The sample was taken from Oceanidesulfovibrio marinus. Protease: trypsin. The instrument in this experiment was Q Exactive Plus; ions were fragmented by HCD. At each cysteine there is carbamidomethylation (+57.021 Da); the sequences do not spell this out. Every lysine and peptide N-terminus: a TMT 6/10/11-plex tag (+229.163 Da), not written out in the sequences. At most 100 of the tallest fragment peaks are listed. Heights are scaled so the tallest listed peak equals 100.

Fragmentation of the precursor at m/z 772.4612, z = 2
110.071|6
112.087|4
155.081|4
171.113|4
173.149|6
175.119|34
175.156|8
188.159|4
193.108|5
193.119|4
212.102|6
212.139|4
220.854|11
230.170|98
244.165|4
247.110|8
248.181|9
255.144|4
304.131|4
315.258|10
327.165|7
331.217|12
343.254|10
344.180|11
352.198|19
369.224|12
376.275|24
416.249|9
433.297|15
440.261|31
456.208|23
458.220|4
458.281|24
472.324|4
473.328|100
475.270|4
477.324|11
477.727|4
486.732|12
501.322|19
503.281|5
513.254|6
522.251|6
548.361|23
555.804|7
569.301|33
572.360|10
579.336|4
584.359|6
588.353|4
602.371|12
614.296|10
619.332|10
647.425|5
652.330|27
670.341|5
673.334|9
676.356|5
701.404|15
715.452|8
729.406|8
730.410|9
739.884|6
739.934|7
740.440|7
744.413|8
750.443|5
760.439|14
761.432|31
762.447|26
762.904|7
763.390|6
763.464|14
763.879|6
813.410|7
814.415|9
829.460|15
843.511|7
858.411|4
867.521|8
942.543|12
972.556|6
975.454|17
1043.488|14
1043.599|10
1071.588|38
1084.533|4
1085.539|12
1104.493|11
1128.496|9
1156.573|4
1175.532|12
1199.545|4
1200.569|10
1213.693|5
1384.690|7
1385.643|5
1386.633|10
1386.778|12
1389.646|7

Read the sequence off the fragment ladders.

The 2+ precursor at m/z 772.4612 corresponds to a neutral mass of 1542.908 Da.

y ladder, read from the C-terminal end, beginning with water plus a proton (19.018):
y1 376.275: +357.257 = K(+229.16)
y2 473.328: +97.053 = P
y3 602.371: +129.043 = E
y4 715.452: +113.081 = L/I
y5 843.511: +128.059 = Q
y6 972.556: +129.045 = E
y7 1043.599: +71.043 = A
y9 1213.693: +170.094 = tentatively A + V, or G + L/I, order unknown
From the last y ion to the intact peptide (MH+): 330.22 = T with the terminal +229.16

From the N-terminus, the b series, with one proton (1.007) as its origin:
b1 331.217: +330.210 = T with the terminal +229.16
b3 501.322: +170.105 = tentatively A + V, or G + L/I, order unknown
b4 572.360: +71.038 = A
b5 701.404: +129.044 = E
b6 829.460: +128.056 = Q
b7 942.543: +113.083 = L/I
b8 1071.588: +129.045 = E
From the final b ion to the full peptide (MH+, water subtracted): 454.32 = tentatively K(+229.16) + P, order unknown

Together the steps give T[gap 170.105]AEQLEPK, with each open stretch written as its mass. I and L are not distinguished.

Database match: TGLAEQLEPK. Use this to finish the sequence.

- GL: calculated 170.106, observed 170.105
The whole peptide comes to 1542.902 Da, against 1542.908 measured.

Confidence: confident, 99%
Peaks accounted for:
230.170  cleaved tag
331.217  b1
376.275  y1
473.328  y2
501.322  b3
572.360  b4
584.359  y3-H2O
602.371  y3
701.404  b5
715.452  y4
829.460  b6
843.511  y5
942.543  b7
972.556  y6
1043.599  y7
1071.588  b8
1213.693  y9